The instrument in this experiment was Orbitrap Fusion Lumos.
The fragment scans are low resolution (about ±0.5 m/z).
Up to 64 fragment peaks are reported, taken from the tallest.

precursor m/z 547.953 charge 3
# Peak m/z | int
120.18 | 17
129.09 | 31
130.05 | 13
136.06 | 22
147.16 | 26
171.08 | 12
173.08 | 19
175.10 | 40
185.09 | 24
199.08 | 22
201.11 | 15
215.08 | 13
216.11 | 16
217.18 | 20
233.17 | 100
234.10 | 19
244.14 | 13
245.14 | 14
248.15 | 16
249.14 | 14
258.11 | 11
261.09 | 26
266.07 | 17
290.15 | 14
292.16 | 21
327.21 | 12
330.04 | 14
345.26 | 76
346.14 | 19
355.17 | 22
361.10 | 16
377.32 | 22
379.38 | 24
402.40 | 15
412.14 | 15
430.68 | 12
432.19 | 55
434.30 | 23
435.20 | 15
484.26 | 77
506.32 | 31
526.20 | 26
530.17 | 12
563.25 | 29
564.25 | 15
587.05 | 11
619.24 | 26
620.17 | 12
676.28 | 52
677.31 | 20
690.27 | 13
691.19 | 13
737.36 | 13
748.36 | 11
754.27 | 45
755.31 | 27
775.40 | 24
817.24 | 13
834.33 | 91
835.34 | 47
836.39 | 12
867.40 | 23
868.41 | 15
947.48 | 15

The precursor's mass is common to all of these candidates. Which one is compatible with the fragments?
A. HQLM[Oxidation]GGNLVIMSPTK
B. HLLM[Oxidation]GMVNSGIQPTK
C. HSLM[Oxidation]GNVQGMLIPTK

Best fit: A
b and y ions with a match: 18 for A, 5 for B and 6 for C.

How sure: confident, 99%
Labelled peaks:
y_1-H2O: 129.09
y_1: 147.16
y_3++: 173.08
y_2: 248.15
b_2: 266.07
b_5++: 292.16
y_3-H2O: 327.21
y_3: 345.26
y_4: 432.19
b_8++: 434.30
b_4: 526.20
y_10++: 530.17
y_5: 563.25
y_6: 676.28
y_6 13C: 677.31
b_14++: 748.36
b_7: 754.27
b_7 13C: 755.31
y_7: 775.40
b_8: 867.40
b_8 13C: 868.41